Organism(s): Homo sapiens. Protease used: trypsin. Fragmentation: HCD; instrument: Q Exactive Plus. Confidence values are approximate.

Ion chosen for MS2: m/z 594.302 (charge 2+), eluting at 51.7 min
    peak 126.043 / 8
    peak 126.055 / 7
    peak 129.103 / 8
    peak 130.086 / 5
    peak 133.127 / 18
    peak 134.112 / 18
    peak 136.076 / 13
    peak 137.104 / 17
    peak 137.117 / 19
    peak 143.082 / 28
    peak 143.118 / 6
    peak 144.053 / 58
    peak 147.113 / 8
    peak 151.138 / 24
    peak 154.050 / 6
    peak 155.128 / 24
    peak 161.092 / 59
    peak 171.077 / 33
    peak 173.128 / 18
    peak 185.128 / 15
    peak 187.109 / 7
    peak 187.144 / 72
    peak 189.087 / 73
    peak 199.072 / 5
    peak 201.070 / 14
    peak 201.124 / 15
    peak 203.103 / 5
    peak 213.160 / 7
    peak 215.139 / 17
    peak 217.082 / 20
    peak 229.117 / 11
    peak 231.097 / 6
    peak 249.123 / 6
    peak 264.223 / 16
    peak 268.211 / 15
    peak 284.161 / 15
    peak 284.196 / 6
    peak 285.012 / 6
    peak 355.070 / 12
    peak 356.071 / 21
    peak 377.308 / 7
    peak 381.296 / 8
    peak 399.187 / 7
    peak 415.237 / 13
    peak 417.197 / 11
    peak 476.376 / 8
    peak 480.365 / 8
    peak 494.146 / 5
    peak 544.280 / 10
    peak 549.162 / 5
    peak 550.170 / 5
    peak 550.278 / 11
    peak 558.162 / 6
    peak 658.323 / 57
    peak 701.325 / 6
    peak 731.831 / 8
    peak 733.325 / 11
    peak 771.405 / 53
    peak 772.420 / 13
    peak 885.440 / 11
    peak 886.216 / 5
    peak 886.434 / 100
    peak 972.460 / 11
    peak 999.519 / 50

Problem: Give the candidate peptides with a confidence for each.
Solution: STLDINEMVR(+10.01) - confident

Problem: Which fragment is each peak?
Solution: 886.434 y7; 189.087 b2; 187.144 TL-CO internal; 161.092 a2; 658.323 y5; 771.405 y6; 999.519 y8; 171.077 b2-H2O; 215.139 TL internal; 284.161 b3-H2O; 185.128 y1; 201.124 LD-CO internal; 415.237 y3; 417.197 b4; 229.117 LD internal; 544.280 y4; 399.187 b4-H2O; 284.196 y2